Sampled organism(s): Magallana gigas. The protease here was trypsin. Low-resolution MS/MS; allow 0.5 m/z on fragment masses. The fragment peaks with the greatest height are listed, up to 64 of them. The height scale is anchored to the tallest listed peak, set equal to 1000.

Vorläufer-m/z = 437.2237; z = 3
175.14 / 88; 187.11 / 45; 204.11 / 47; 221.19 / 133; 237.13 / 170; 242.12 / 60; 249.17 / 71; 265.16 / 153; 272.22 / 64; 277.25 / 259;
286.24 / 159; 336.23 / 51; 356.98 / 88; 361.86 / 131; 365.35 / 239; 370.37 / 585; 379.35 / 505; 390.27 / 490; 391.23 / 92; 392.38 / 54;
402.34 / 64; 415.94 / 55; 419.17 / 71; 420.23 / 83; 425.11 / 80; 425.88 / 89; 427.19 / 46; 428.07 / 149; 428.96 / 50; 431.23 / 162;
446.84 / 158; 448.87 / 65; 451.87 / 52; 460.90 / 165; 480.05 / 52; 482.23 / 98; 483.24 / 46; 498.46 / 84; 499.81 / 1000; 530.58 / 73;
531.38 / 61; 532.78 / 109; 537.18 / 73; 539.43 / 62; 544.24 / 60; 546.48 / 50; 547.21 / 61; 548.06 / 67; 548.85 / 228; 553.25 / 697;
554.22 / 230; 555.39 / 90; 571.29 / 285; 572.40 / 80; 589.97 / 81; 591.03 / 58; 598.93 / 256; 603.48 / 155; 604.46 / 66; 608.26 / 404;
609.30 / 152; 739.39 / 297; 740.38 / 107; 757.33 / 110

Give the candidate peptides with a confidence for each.
LKEAEWYWGK
Conf.: 0.99

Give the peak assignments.
* 187.11 = y2-NH3
* 204.11 = y2
* 242.12 = b2
* 277.25 = y4++ or b5-H2O++
* 286.24 = b5++
* 370.37 = y5++
* 379.35 = b6++
* 390.27 = y3
* 391.23 = y3 isotope
* 431.23 = p-H2O+++
* 460.90 = b7++
* 553.25 = y4
* 554.22 = y4 isotope
* 571.29 = b5
* 572.40 = b5 isotope
* 598.93 = y9++
* 739.39 = y5 or b6-H2O
* 757.33 = b6